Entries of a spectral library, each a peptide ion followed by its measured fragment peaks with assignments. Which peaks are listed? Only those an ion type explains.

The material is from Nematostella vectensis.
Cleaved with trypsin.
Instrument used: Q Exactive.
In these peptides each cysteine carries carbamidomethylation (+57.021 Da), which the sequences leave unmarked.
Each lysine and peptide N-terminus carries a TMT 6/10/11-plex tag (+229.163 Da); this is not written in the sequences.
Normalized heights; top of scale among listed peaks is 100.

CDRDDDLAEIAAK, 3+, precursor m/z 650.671
102.055 11 imm(E)
230.170 98 tag ion
376.275 47 y1
447.312 44 y2
518.349 62 y3
631.432 21 y4
723.390 7 y11^2
752.348 15 b11^2
760.474 13 y5
776.355 10 b4
831.511 8 y6
891.381 48 b5
944.596 16 y7
989.378 15 b6-NH3
1006.407 100 b6
1119.492 12 b7
1190.529 32 b8
1291.575 24 a9
1319.571 82 b9
1432.652 18 b10
How sure: 99%

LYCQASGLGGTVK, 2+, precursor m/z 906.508
136.075 5 imm(Y)
230.170 100 tag ion
315.258 24 a1
343.253 43 b1
376.275 41 y1
475.343 12 y2
478.324 5 a2
506.316 19 b2
633.411 7 y4
638.349 6 a3
666.347 13 b3
690.433 22 y5
794.405 16 b4
860.537 13 y7
865.441 12 b5
947.569 14 y8
952.471 7 b6
1009.496 10 b7
1018.609 9 y9
1122.573 7 b8
1306.691 6 y11
How sure: 99%

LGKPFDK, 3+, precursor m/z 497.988
230.169 100 tag ion
315.257 16 a1
343.252 26 b1
376.274 69 y1
729.535 9 a3
735.420 21 y4
757.529 11 b3
1116.676 16 b6
1149.697 12 y6
How sure: 85%